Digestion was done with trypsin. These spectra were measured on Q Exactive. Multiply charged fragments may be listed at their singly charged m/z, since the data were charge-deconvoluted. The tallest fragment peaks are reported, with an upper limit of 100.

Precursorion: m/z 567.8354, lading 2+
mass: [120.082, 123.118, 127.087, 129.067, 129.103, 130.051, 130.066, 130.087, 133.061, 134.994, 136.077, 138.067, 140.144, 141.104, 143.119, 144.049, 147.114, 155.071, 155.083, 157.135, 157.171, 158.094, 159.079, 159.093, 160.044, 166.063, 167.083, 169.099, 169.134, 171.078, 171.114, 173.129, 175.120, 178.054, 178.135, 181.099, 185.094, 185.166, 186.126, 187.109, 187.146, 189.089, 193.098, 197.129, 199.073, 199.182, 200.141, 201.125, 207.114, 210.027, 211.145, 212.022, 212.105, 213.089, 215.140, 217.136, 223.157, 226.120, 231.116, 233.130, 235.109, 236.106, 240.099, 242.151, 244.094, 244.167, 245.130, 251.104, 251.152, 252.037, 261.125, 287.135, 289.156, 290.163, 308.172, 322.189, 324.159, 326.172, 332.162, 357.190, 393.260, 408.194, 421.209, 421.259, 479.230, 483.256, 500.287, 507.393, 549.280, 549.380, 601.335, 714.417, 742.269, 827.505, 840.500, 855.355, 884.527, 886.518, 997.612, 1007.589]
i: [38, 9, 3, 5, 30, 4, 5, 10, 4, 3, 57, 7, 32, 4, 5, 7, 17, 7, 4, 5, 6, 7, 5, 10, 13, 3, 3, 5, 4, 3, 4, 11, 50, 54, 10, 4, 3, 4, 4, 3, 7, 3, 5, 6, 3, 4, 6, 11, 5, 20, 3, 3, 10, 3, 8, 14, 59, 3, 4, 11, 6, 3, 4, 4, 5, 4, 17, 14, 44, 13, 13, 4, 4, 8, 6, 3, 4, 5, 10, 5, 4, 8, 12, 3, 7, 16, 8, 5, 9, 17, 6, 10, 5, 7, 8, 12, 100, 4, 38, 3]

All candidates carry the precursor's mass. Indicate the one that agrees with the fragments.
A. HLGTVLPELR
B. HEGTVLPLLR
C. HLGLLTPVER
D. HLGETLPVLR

Answer: C, HLGLLTPVER. Looking at matched b and y ions, we get 6 for A, 2 for B, 10 for C and 7 for D.

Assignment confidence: 99%
Peak assignments: 884.527 [y8]; 223.157 [a2]; 175.120 [y1]; 251.152 [b2]; 997.612 [y9]; 483.256 [y4-NH3]; 714.417 [y6]; 500.287 [y4]; 290.163 [b3-H2O]; 158.094 [y1-NH3]; 827.505 [y7]; 308.172 [b3]; 601.335 [y5]; 326.172 [int(PVE)]; 287.135 [y2-NH3]; 421.259 [b4]